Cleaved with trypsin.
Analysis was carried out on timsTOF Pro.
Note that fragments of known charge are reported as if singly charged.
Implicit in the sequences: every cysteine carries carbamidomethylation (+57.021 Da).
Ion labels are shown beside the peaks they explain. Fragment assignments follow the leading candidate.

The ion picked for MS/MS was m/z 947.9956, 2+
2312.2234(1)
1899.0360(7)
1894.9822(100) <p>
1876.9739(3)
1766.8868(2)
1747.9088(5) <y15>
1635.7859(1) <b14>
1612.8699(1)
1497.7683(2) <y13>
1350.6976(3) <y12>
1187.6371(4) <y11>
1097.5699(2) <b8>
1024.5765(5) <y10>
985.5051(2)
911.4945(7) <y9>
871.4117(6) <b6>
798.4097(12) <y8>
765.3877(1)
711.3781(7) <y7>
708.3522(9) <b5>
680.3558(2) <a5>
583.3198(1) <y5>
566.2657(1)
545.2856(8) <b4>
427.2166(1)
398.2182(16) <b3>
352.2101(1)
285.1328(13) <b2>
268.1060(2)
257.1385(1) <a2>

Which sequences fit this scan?
FHIFYYLLSGAGEHLK
Conf.: 99%

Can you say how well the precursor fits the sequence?
The computed m/z is 947.9962; the error is therefore -0.6 ppm.

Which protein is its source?
Myosin-9 (Myh9, Q8VDD5), residues 274 to 289.